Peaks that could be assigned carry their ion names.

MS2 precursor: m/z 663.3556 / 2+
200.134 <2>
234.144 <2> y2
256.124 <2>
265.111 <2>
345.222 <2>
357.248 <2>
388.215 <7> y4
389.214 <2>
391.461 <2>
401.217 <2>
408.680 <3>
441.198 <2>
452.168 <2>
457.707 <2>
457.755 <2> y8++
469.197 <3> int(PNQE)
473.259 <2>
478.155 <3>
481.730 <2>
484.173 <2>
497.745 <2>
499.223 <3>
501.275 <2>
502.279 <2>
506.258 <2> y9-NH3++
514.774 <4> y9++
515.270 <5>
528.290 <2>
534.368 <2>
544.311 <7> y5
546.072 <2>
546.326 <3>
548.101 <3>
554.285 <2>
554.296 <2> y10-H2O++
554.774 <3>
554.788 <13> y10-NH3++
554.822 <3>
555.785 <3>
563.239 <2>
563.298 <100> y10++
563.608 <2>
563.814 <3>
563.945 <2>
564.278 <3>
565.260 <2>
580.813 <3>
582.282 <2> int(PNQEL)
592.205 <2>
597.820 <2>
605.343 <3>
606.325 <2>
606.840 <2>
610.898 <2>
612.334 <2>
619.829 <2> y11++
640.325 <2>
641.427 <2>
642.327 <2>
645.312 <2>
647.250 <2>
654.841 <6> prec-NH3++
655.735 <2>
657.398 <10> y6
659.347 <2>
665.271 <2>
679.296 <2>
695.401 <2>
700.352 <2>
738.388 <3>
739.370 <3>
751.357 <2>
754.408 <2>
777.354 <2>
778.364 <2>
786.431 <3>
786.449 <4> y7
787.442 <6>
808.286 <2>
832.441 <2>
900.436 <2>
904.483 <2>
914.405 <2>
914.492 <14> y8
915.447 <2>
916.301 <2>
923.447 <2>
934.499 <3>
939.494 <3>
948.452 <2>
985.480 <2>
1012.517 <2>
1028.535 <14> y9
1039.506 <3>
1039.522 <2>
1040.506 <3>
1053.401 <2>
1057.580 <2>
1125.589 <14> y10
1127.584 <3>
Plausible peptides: {"SLPNQELRPGSK": "near certain, 99%"}
Chemical formula: C56H96N18O19 | Calculated monoisotopic mass: 1324.7099 Da | Explained intensity: 52% | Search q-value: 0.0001 | Neutral mass: 1324.697 Da | Specificity: one end was not made by the enzyme | Residues the ladder does not order: P9-G10, S11-K12

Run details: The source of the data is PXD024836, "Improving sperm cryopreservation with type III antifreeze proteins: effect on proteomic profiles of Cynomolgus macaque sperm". Experimental condition: organism: Macaca fascicularis; material: sperm. Enzymatic digestion was performed using trypsin. What were the spectra measured on? timsTOF Pro.